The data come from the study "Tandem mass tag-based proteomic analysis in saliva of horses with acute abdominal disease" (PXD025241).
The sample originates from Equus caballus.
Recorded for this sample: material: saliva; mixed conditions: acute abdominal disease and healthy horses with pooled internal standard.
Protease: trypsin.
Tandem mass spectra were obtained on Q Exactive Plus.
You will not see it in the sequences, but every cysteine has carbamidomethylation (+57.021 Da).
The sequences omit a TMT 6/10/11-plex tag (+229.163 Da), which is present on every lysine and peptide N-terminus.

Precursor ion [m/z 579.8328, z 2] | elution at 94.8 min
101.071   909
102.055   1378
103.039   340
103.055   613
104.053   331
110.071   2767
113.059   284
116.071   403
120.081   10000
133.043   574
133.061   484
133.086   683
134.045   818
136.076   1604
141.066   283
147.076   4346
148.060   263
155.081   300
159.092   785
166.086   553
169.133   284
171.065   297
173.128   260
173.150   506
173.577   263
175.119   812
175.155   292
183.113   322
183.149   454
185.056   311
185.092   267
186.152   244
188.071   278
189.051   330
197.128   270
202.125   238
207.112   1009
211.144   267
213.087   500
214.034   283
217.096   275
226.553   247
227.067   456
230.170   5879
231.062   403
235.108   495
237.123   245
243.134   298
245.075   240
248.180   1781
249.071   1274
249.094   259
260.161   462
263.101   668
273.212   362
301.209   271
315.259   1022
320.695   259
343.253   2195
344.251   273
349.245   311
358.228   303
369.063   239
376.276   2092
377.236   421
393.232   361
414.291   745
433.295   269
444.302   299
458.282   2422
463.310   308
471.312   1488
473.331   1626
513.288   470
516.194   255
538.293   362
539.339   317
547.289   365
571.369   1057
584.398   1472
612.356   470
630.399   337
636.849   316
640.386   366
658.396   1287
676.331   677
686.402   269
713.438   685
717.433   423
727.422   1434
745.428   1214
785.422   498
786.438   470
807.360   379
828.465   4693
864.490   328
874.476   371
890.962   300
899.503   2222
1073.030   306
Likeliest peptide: LAGLEDALQ - 0.99
Modifications: only the fixed ones; Elemental formula: C48[13C]4H88N11[15N]O17; Mass error: +1.3 ppm; Intensity explained: 33%; Backbone bonds with an ion: 8 of 8; Protein: IF rod domain-containing protein (F7D281); Protein positions: 448-456; Taxon: Equus caballus; Observed mass: 1157.651 Da
Identified fragments: 101.071 is imm. Q | 102.055 is imm. E | 147.076 is y1 | 230.170 is cleaved tag | 243.134 is y2-NH3 | 260.161 is y2 | 315.259 is a1 | 343.253 is b1 | 414.291 is b2 | 471.312 is b3 | 584.398 is b4 | 713.438 is b5 | 828.465 is b6 | 899.503 is b7